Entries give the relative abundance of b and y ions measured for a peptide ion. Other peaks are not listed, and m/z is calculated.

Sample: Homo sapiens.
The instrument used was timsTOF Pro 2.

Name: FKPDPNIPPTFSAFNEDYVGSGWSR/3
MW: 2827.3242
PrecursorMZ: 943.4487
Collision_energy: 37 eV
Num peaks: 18
448.230 756 y3+
649.305 402 y6+
706.864 964 b13++
748.374 333 y7+
812.430 999 b7+
837.420 728 b15++
909.483 645 b8+
911.437 618 y8+
1008.958 409 y18++
1026.464 395 y9+
1090.520 270 b19++
1119.031 555 b20++
1122.521 520 y20++
1155.506 270 y10+
1162.547 548 b21++
1228.561 347 y22++
1254.652 139 b11+
1277.088 659 y23++

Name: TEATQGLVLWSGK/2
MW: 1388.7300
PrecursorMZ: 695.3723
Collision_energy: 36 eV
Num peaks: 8
302.135 395 b3+
477.246 736 y4+
588.262 829 b6+
590.330 813 y5+
689.398 999 y6+
802.482 596 y7+
987.562 651 y9+
1088.610 410 y10+

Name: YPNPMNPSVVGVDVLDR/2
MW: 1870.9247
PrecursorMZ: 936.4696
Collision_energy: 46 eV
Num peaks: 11
375.166 771 b3+
403.230 999 y3+
603.260 444 b5+
617.325 345 y5+
717.302 368 b6+
773.415 561 y7+
872.484 590 y8+
1058.584 280 y10+
1155.637 269 y11+
1269.680 327 y12+
1611.816 391 y15+

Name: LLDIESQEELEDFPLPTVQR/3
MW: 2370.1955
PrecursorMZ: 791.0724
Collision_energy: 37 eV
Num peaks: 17
300.677 92 y5++
342.202 273 b3+
402.246 713 y3+
479.279 477 y8++
503.294 270 y4+
584.329 302 b5+
600.346 999 y5+
671.361 151 b6+
713.430 447 y6+
799.420 519 b7+
810.483 562 y7+
928.462 148 b8+
957.552 352 y8+
1057.505 181 b9+
1072.579 164 y9+
1170.589 177 b10+
1443.748 66 y12+

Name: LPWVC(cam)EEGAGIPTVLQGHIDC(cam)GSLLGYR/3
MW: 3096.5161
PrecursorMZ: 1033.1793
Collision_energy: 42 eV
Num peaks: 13
397.223 489 b3+
496.292 719 b4+
656.323 797 b5+
785.365 692 b6+
914.408 440 b7+
972.985 566 b18++
1028.536 999 y19++
1029.527 726 b19++
1040.483 755 y9+
1087.041 657 b20++
1092.565 398 y21++
1239.083 615 b23++
1301.623 713 y24++

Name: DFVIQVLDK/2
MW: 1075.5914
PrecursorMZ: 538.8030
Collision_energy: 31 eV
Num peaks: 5
362.171 576 b3+
375.224 558 y3+
474.292 993 y4+
715.435 472 y6+
814.503 999 y7+

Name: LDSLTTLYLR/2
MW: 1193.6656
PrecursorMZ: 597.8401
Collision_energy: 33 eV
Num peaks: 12
229.118 442 b2+
316.150 888 b3+
451.266 229 y3+
530.282 328 b5+
564.350 232 y4+
665.398 346 y5+
744.414 411 b7+
766.446 999 y6+
879.530 223 y7+
907.477 158 b8+
966.562 229 y8+
1081.589 718 y9+

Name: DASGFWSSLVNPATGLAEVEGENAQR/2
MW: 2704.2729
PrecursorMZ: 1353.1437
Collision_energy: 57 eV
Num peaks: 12
478.193 503 b5+
664.273 959 b6+
674.322 999 y6+
803.364 409 y7+
902.433 708 y8+
951.421 197 b9+
1031.475 401 y9+
1050.489 401 b10+
1164.532 535 b11+
1272.618 157 y12+
1444.703 621 y14+
1541.755 79 y15+